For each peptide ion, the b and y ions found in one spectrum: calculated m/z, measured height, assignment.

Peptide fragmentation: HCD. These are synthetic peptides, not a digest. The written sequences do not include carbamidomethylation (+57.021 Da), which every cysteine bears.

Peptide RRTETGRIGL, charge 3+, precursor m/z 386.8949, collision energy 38
132.102  0.60 y1
157.108  0.35 b2^2
189.123  0.41 y2
207.632  0.07 b3^2
272.154  0.27 b4^2
302.207  0.05 y3
322.677  0.11 b5^2
351.188  0.33 b6^2
414.257  0.06 b3
429.239  0.07 b7^2
458.309  0.09 y4
501.788  0.08 y9^2
515.330  1.00 y5
616.378  0.81 y6
701.369  0.24 b6
745.420  0.17 y7
846.468  0.13 y8

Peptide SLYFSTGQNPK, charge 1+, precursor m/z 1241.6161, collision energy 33
147.113  0.12 y1
201.123  0.23 b2
244.166  0.66 y2
358.208  0.94 y3
364.187  1.00 b3
486.267  0.23 y4
511.255  0.32 b4
543.289  0.92 y5
598.287  0.15 b5
644.336  0.66 y6
699.335  0.09 b6
731.368  0.82 y7
756.356  0.09 b7
878.437  0.53 y8
884.415  0.16 b8
998.458  0.21 b9
1041.500  0.31 y9

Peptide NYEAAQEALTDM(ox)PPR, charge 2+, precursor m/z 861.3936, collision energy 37
175.119  0.17 y1
272.172  0.09 y2
278.114  1.00 b2
369.224  0.62 y3
407.156  0.85 b3
478.193  0.23 b4
516.260  0.59 y4
549.230  0.08 b5
631.287  0.17 y5
732.334  0.27 y6
806.332  0.02 b7
845.419  0.20 y7
916.456  0.27 y8
1045.498  0.21 y9
1173.557  0.12 y10
1244.594  0.12 y11
1315.631  0.07 y12
1444.674  0.02 y13

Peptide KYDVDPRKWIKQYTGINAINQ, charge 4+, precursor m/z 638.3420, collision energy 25
147.076  0.76 y1
204.100  0.05 b3^2
261.119  0.58 y2
374.203  0.05 y3
621.288  1.00 b5
627.000  0.03 b15^3
644.027  0.08 y16^3
651.354  0.03 b10^2
702.709  0.06 b17^3
726.388  0.41 b18^3
764.083  0.23 b19^3
779.430  0.42 b12^2
802.097  0.26 b20^3
996.539  0.04 b16^2
1089.079  0.06 b18^2

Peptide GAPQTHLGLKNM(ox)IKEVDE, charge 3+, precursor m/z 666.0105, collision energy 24
129.066  0.30 b2
148.060  0.34 y1
226.119  0.31 b3
263.087  0.42 y2
354.177  0.03 b4
362.156  0.08 y3
455.225  0.07 b5
491.198  0.05 y4
497.232  0.12 y8^2
502.288  0.08 b10^2
559.309  0.07 b11^2
561.279  0.17 y9^2
592.284  0.09 b6
617.821  0.03 y10^2
619.293  0.11 y5
632.827  0.12 b12^2
646.332  0.28 y11^2
689.369  0.15 b13^2
702.874  0.18 y12^2
705.368  0.11 b7
732.377  0.12 y6
753.417  0.07 b14^2
762.389  0.04 b8
771.403  0.31 y13^2
817.938  0.10 b15^2
821.927  0.49 y14^2
867.472  0.34 b16^2
875.473  0.09 b9
879.413  0.06 y7
885.956  0.22 y15^2
924.985  0.22 b17^2
934.483  1.00 y16^2
993.456  0.13 y8
1003.568  0.05 b10

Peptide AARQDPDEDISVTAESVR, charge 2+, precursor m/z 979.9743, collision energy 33
143.081  0.01 b2
175.119  0.10 y1
274.187  0.01 y2
299.183  0.07 b3
361.219  0.09 y3
427.241  0.02 b4
490.262  0.01 y4
542.268  1.00 b5
556.254  0.01 b10^2
561.299  0.02 y5
599.770  0.02 b11^2
662.347  0.04 y6
699.828  0.01 b13^2
754.348  0.21 b7
761.415  0.02 y7
848.447  0.05 y8
883.390  0.04 b8
908.937  0.03 y16^2
944.456  0.01 y17^2
961.531  0.27 y9
998.417  0.19 b9
1076.558  0.05 y10
1111.501  0.02 b10
1198.533  0.02 b11
1205.601  0.20 y11
1297.602  0.03 b12
1320.628  0.01 y12
1398.650  0.01 b13
1417.681  0.51 y13
1532.708  0.01 y14
1598.729  0.02 b15

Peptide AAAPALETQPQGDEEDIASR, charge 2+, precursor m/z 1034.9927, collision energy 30
143.081  0.03 b2
175.119  0.02 y1
214.119  0.02 b3
262.151  0.04 y2
311.171  0.04 b4
333.188  0.07 y3
382.208  0.08 b5
446.272  0.10 y4
495.293  0.09 b6
561.299  0.04 y5
608.776  0.04 y11^2
624.335  0.07 b7
690.342  0.02 y6
725.383  0.03 b8
819.384  0.08 y7
853.441  0.05 b9
928.437  0.18 y17^2
934.411  0.02 y8
963.956  0.05 y18^2
991.433  0.11 y9
1119.491  0.02 y10
1216.544  1.00 y11
1344.603  0.08 y12
1445.650  0.25 y13
1574.693  0.17 y14
1687.777  0.05 y15
1758.814  0.02 y16
1855.867  0.02 y17

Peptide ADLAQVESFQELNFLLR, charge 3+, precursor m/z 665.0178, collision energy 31
175.119  0.39 y1
187.071  0.19 b2
288.203  0.26 y2
300.155  0.52 b3
371.193  0.28 b4
401.287  0.30 y3
499.251  0.23 b5
548.355  0.50 y4
598.320  0.23 b6
662.398  1.00 y5
727.362  0.15 b7
775.482  0.67 y6
814.394  0.10 b8
847.449  0.04 y14^2
904.525  0.79 y7
1032.584  0.32 y8
1179.652  0.09 y9
1218.564  0.05 b11
1266.684  0.09 y10

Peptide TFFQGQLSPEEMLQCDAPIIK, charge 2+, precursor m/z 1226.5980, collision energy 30
147.113  0.04 y1
249.123  0.35 b2
260.197  0.17 y2
396.192  0.16 b3
470.334  0.51 y4
524.250  0.13 b4
541.371  0.29 y5
581.272  0.16 b5
656.398  0.07 y6
709.330  0.13 b6
772.378  0.06 y13^2
816.428  0.31 y7
822.414  0.20 b7
909.446  0.07 b8
944.487  0.28 y8
1057.571  0.22 y9
1188.612  0.16 y10
1317.654  0.05 y11
1543.750  1.00 y13
1630.781  0.53 y14
1743.866  0.13 y15

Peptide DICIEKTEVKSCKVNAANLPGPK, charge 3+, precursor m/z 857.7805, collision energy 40
147.113  0.27 y1
229.118  0.14 b2
244.166  0.36 y2
301.187  0.29 y3
389.149  0.36 b3
398.240  1.00 y4
502.233  0.05 b4
511.324  0.06 y5
625.367  0.06 y6
696.404  0.07 y7
767.441  0.07 y8
860.418  0.04 b7
881.484  0.12 y9
980.552  0.05 y10